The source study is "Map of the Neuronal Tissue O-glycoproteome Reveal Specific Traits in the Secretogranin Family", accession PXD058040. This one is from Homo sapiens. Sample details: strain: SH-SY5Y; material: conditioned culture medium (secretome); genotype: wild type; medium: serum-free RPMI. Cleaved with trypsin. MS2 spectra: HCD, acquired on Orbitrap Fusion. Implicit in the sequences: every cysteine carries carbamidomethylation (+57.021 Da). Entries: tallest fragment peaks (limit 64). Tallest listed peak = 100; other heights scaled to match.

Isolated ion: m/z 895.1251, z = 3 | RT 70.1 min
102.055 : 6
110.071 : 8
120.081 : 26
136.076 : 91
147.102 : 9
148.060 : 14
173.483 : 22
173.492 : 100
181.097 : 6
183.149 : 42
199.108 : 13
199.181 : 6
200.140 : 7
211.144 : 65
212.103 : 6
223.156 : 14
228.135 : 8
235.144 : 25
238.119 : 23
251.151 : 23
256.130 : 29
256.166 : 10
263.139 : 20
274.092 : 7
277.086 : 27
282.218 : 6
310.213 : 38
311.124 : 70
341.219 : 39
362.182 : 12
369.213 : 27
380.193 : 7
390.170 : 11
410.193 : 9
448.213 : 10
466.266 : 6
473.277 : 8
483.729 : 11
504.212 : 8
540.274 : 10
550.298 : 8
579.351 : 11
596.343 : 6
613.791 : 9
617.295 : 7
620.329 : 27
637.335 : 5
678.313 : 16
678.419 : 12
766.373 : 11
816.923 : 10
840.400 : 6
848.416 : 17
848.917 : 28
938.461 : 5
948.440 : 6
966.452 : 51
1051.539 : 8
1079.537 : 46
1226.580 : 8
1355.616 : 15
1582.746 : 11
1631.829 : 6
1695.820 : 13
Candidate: HLEGLSEEAIM[+15.9949]ELNLPTGIPIVYE (confident)
Modified residues: oxidation on M11; Calculated monoisotopic mass: 2682.3462 Da; Error: +2.7 ppm; Share of listed intensity explained: 81%; Bond coverage: 16 of 23; Protein: Phosphoglycerate mutase 1 (PGAM1, P18669); Peptide ends: one end was not made by the enzyme
Peak assignments: 148.06 -> y1 | 311.12 -> y2 | 410.19 -> y3 | 620.33 -> y5 | 251.15 -> b2 | 380.19 -> b3 | 550.30 -> b5 | 637.34 -> b6 | 766.37 -> b7 | 448.21 -> b8++ | 966.45 -> b9 | 483.73 -> b9++ | 1079.54 -> b10 | 540.27 -> b10++ | 1226.58 -> b11 | 613.79 -> b11++ | 1355.62 -> b12 | 678.31 -> b12++ | 1582.75 -> b14 | 1695.82 -> b15 | 848.42 -> b15++ | 362.18 -> b3-H2O | 948.44 -> b9-H2O | 1631.83 -> b15-CH4SO | 938.46 -> b17-H2O++ | 223.16 -> a2 | 1051.54 -> a10 | 181.10 -> int(PT-H2O) | 183.15 -> int(LP-CO) | 199.11 -> int(PT) | 200.14 -> int(LN-CO) | 211.14 -> int(LP) | 228.14 -> int(LN) | 235.14 -> int(VY-CO) | 238.12 -> int(PTG-H2O) | 256.13 -> int(PTG) | 263.14 -> int(VY) | 277.09 -> int(M[+15.9949]E) | 310.21 -> int(PIV) | 341.22 -> int(LNL) | 369.21 -> int(LPTG) | 390.17 -> int(IM[+15.9949]E) | 466.27 -> int(PTGIP) | 473.28 -> int(PIVY) | 504.21 -> int(M[+15.9949]ELN) | 579.35 -> int(PTGIPI) | 102.06 -> Imm-E | 110.07 -> Imm-H | 136.08 -> Imm-Y | 848.92 -> b15++ 13C